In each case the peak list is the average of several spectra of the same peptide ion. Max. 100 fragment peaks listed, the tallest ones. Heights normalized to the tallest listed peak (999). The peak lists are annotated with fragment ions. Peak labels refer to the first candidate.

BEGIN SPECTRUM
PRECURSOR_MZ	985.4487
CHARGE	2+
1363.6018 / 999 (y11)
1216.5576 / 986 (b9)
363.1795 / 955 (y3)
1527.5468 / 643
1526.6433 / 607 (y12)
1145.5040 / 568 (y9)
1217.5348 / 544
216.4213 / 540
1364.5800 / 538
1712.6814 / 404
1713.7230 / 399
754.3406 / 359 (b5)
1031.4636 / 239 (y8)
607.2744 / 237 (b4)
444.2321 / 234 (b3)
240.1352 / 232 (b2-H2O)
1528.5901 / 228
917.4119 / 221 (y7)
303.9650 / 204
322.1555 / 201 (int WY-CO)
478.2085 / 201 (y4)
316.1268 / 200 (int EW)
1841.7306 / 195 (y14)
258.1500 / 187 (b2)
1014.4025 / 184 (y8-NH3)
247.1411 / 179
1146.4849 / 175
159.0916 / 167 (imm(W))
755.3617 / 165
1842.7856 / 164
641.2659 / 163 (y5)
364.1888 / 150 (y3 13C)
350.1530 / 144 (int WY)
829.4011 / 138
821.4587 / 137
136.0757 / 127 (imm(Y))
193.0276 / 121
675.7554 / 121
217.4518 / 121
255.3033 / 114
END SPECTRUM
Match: KEWYFANNYIYDMGR, probability 99%
Modifications: none
Monoisotopic mass: 1968.8829 Da
Matched intensity: 60%
Bond coverage: 12 of 14
From protein: Nucleoside-specific channel-forming protein Tsx (tsx, P0A927)

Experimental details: Sample species: Escherichia coli. MS/MS fragmentation: HCD.